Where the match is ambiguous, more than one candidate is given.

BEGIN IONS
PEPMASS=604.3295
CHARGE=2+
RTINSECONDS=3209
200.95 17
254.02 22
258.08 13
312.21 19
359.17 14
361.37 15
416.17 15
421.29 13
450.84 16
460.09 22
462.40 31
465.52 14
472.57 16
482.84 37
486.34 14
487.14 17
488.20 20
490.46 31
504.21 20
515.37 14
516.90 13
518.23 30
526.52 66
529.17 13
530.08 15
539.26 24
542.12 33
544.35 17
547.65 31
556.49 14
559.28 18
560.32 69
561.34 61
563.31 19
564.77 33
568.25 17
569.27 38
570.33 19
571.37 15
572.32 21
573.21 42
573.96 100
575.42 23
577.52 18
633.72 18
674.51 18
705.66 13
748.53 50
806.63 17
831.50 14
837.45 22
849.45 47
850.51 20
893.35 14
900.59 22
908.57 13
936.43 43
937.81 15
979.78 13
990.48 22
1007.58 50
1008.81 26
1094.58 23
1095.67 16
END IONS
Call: ISASTDK[Carbamyl]TITK [0.85]
Modifications: carbamylation on K7
Formula: C50H90N14O20
Theoretical neutral mass: 1206.6456 Da
Precursor error: -0.9 ppm
Explained intensity: 23%
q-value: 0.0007
Measured neutral mass: 1206.644 Da
Stretches of unproven order: I9-K11
Marked peaks: 748.53 y6, 1007.58 y9, 849.45 y7, 936.43 y8, 462.40 y4, 575.42 b6, 1094.58 y10, 460.09 b5 or y8-H2O 2+, 850.51 y7 13C, 1095.67 y10 13C, 361.37 y3, 359.17 b4, 831.50 y7-H2O

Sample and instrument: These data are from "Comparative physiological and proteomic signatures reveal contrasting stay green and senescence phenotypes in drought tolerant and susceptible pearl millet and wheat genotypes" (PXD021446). The study covers Triticum aestivum and [Pennisetum] glaucum subsp. monodii. Sample conditions: extract: total protein, SDS-PAGE pre-fractionated, in-gel tryptic digest. The protease used was trypsin. Measured on LTQ Orbitrap Elite (CID). Fragment tolerance: 0.5 m/z.